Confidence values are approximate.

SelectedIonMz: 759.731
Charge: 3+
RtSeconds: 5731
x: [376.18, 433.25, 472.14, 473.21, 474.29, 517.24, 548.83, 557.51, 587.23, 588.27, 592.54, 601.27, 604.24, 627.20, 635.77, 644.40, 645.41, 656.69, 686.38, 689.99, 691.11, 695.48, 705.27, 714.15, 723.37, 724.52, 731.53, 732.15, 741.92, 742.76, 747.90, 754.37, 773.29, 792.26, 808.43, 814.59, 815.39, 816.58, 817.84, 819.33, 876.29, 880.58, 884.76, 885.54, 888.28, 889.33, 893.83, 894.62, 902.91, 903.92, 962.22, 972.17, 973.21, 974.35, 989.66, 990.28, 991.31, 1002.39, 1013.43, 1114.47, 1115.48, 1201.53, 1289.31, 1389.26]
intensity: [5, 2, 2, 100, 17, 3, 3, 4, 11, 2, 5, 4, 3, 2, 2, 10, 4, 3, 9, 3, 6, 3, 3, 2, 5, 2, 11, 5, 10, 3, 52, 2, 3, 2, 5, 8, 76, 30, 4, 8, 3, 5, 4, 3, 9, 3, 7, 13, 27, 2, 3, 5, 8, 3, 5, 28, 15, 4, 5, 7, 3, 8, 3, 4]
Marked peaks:
| m/z | ion |
|---|---|
| 376.18 | y1 +K[TMT6plex] |
| 587.23 | y3 +NP |
| 644.40 | y4 +G |
| 773.29 | y5 +E |
| 888.28 | y6 +D |
| 731.53 | y12 2+ |
| 601.27 | b3 +[TMT6plex]-WGQ |
| 815.39 | b5 +TL |
| 1013.43 | b7 +PT |
| 1114.47 | b8 +T |
| 1201.53 | b9 +S |
| 635.77 | b10-H2O 2+ |
| 686.38 | b11-H2O 2+ |
| 473.21 | y2 or b2 |
| 902.91 | y15 2+ or b15 2+ |
| 588.27 | y3 M+1 |
| 645.41 | y4 M+1 |
| 816.58 | b5 M+1 |
| 889.33 | y6 M+1 |
| 1115.48 | b8 M+1 |
Putative peptide: [TMT6plex]-WGQTLPTTSSTDEGNPK[TMT6plex]
Conf.: 99%
Theoretical neutral mass: 2276.1690 Da | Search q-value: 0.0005 | Precursor neutral mass: 2276.171 Da

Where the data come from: Organisms in this study: Homo sapiens and Mus musculus. Conditions of this sample: material: hippocampus; tmt channels: Ubqln2 knockout and wild type littermates mixed; method: TMT10-plex SPS-MS3, Orbitrap Fusion; fraction: 8. Digest: trypsin. The experiment used CID for fragmentation. Fragment m/z values are accurate only to about 0.5.